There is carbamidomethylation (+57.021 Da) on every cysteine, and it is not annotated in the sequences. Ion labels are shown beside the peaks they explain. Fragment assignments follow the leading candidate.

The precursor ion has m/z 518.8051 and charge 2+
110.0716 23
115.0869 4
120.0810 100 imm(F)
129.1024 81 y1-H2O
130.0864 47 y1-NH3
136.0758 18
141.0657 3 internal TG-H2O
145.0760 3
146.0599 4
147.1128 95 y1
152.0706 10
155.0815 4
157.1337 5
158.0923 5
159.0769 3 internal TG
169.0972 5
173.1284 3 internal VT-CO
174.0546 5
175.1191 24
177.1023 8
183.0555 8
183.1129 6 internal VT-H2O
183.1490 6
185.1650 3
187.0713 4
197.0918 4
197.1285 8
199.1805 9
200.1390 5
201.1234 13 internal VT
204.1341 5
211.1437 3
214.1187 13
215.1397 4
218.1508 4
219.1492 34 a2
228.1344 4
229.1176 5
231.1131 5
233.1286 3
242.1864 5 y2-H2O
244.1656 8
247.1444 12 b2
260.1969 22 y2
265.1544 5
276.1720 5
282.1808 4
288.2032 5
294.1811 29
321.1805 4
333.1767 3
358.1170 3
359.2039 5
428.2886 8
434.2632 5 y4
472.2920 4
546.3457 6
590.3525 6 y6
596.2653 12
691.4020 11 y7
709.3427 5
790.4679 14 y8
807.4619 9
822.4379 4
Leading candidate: FVVTGVSSLK (very high, 99%)
PTMs: none
Elemental formula: C48H81N11O14
Calculated mass: 1035.5964 Da
Precursor error: -0.8 ppm
Backbone bonds with an ion: 6 of 9
Residues whose order the peaks leave open: F1-V2, G5-V6

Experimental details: Species in the dataset: Spodoptera frugiperda and Trichoplusia ni. Sample details: strain: Sf21; material: cells; extract: tryptic peptides, high pH reversed-phase prefractionated; method: MaxQuant Andromeda peak list, HCD FTMS. Proteins were subjected to digestion with trypsin. Fragment m/z values are singly charged equivalents where a charge could be assigned, and as recorded otherwise.